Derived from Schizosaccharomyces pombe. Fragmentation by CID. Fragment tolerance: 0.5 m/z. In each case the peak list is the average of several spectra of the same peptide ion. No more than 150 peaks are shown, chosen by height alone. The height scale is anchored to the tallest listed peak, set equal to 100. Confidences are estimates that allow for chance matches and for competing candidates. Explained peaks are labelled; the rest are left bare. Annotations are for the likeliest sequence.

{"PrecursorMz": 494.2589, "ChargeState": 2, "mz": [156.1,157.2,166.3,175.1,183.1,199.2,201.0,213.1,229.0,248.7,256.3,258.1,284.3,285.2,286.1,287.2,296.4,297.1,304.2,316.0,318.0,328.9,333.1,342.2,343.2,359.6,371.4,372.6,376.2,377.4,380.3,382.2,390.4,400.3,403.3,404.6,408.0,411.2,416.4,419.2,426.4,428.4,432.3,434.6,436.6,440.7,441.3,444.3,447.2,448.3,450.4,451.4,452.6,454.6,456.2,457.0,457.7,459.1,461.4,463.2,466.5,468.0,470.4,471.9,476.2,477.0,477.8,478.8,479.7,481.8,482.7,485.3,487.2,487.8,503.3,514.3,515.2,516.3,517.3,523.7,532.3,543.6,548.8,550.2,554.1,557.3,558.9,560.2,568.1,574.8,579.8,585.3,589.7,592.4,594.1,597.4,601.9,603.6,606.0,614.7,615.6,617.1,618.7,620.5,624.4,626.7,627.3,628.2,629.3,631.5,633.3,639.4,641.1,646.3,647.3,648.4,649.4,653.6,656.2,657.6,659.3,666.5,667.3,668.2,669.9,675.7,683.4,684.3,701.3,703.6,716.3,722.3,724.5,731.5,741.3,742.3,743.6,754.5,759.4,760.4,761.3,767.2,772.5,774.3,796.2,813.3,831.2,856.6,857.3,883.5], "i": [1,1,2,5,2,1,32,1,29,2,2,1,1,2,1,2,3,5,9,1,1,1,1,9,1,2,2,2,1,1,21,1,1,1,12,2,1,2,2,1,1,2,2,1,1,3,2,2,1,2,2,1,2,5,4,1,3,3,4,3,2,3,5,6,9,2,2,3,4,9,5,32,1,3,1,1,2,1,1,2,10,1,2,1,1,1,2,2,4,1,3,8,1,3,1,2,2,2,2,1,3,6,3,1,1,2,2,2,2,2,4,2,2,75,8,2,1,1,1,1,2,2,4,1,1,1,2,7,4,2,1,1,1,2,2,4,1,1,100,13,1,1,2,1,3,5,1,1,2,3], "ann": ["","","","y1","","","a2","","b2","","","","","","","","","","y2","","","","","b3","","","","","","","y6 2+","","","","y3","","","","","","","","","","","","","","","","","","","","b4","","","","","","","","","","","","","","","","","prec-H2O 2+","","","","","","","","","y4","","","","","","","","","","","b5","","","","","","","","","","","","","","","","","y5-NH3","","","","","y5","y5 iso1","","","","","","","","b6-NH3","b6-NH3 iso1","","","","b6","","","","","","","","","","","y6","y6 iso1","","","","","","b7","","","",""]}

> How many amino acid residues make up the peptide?
8 residues in total.

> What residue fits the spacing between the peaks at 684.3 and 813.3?
A residue mass of 129.0, that of glutamate (E), matches the observed gap of 129.0.

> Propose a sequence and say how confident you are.
  DIINEVER, probability 99%

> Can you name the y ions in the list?
y1, y2, y3, y4, y5 and y6.